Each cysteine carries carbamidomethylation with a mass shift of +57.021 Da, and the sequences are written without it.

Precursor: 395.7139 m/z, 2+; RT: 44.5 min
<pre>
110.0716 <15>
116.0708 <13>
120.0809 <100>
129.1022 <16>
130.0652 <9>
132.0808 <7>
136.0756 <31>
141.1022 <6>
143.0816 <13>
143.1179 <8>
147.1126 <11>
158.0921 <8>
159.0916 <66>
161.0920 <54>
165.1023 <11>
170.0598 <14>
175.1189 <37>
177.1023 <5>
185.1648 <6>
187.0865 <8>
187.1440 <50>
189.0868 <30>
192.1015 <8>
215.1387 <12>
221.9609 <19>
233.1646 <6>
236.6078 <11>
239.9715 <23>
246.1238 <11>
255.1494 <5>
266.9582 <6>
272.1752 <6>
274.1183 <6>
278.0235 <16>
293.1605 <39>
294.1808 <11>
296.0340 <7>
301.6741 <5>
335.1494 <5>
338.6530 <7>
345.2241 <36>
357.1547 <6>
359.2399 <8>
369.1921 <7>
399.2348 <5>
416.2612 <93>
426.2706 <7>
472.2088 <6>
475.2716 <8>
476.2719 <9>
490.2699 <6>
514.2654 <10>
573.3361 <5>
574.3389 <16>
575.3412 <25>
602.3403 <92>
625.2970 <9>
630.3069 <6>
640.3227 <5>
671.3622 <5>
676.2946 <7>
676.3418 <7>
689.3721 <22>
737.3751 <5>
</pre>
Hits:
1) TSWAGLR (confidence 99%)
Mods: none; Chemical formula: C35H55N11O10; Calculated monoisotopic mass: 789.4133 Da; Intensity explained: 46%; Bonds covered: 5 of 6; Taxon: Phaffia rhodozyma; Neutral mass: 789.413 Da; Order not fixed by the main ion series: G5-L6
Ions assigned:
mz,ion
158.0921,y1-17
159.0916,imm W
161.0920,a2
175.1189,y1
189.0868,b2
246.1238,internal SW-28
274.1183,internal SW
293.1605,y5-17(2+)
301.6741,y5(2+)
345.2241,y3
357.1547,b3-18
399.2348,y4-17
416.2612,y4
602.3403,y5
671.3622,y6-18
689.3721,y6

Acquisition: Sampled organism(s): Phaffia rhodozyma. Sample conditions: strain: CBS 6938; genotype: wild type; material: cells; time: 12 h culture; extract: K-ε-GG ubiquitin remnant peptide enrichment. The proteins had been digested by trypsin. Instrument: Q Exactive HF-X, HCD.